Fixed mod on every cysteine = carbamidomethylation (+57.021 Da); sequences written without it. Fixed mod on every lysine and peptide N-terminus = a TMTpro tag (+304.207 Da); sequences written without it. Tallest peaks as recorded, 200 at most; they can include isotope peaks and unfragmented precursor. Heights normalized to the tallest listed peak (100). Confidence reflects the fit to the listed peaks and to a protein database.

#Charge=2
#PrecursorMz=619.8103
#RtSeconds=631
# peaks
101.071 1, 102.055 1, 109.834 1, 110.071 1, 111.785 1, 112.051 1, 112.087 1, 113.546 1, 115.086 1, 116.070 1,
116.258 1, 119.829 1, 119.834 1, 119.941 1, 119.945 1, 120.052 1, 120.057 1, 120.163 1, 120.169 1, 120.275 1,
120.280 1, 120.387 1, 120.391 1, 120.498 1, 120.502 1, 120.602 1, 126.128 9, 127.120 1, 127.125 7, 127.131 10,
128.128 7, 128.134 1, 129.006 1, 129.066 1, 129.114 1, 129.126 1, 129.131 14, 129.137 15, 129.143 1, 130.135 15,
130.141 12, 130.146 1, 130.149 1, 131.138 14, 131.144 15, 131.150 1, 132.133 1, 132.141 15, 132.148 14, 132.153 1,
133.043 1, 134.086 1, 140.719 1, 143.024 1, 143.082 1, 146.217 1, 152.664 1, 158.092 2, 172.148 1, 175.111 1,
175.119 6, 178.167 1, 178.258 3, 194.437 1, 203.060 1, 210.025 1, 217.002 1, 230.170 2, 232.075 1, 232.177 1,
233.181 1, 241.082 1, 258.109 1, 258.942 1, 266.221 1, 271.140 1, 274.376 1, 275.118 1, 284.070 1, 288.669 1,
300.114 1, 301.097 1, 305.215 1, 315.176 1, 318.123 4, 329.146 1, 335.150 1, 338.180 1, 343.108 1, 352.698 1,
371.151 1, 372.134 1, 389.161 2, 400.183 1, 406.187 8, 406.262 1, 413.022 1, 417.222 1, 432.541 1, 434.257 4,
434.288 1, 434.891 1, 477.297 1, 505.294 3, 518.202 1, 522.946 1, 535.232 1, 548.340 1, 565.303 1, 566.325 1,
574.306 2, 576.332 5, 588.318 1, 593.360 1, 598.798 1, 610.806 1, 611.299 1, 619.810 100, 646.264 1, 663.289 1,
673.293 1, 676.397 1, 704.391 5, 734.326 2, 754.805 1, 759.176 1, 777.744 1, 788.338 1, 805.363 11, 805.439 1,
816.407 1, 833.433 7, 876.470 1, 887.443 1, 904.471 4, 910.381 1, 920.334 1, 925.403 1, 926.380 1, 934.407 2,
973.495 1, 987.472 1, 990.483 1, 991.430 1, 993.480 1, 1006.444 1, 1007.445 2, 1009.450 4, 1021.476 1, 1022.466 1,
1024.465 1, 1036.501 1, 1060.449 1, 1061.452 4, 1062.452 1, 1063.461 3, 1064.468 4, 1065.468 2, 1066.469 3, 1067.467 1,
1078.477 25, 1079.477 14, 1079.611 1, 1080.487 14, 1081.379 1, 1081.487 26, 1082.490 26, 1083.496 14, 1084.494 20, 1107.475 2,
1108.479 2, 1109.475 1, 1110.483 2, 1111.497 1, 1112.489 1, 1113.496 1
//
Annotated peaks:
- y1+, 175.12
- y2+, 335.15
- y3+, 406.19
- y4+, 535.23
- y5+, 663.29
- y6+, 734.33
- y7+, 805.36
- b1+, 434.26
- b2+, 505.29
- b3+, 576.33
- b4+, 704.39
- b5+, 833.43
- b6+, 904.47
- y1-NH3+, 158.09
- y2-NH3+, 318.12
- y3-NH3+, 389.16
- y4-NH3+, 518.20
- y5-NH3+, 646.26
- y7-NH3+, 788.34
- b5-NH3+, 816.41
- b6-NH3+, 887.44
- a1+, 406.26
- a2+, 477.30
- a3+, 548.34
- a4+, 676.40
- a5+, 805.44
- a6+, 876.47
- precursor-H2O++, 610.81
- precursor-NH3++, 611.30
- precursor++, 619.81
- AAQ internal, 271.14
- AQE internal, 329.15
- AAQE internal, 400.18
- immonium Q, 101.07
- immonium E, 102.06
- immonium R-NH3, 112.09
- immonium R, 129.11
- immonium C(cam), 133.04
- whole tag, 305.22
- reporter, 126.13
- reporter, 127.12
- reporter, 127.13
- reporter, 127.13
- reporter, 128.13
- reporter, 128.13
- reporter, 129.13
- reporter, 129.13
- reporter, 129.14
- reporter, 129.14
- reporter, 130.14
- reporter, 130.14
- reporter, 130.15
- reporter, 131.14
- reporter, 131.14
- reporter, 131.15
- reporter, 132.13
- reporter, 132.14
- reporter, 132.15
- reporter, 132.15
Peptide call: EAAQEACR (confidence 99%)
Modifications: only the fixed ones; Molecular formula: C43[13C]7H84N14[15N]2O18S; Calculated mass: 1237.6046 Da; Intensity explained: 60%; Backbone bonds with an ion: 7 of 7; Protein match: Mitochondrial intermediate peptidase (Mipep, A6H611); Residues: 134-141; Protein's organism: Mus musculus

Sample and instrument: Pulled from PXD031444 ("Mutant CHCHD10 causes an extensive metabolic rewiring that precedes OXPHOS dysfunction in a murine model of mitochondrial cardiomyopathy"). Organism(s): Mus musculus. Proteins were subjected to digestion with trypsin. Instrument and fragmentation method: Orbitrap Fusion Lumos, HCD.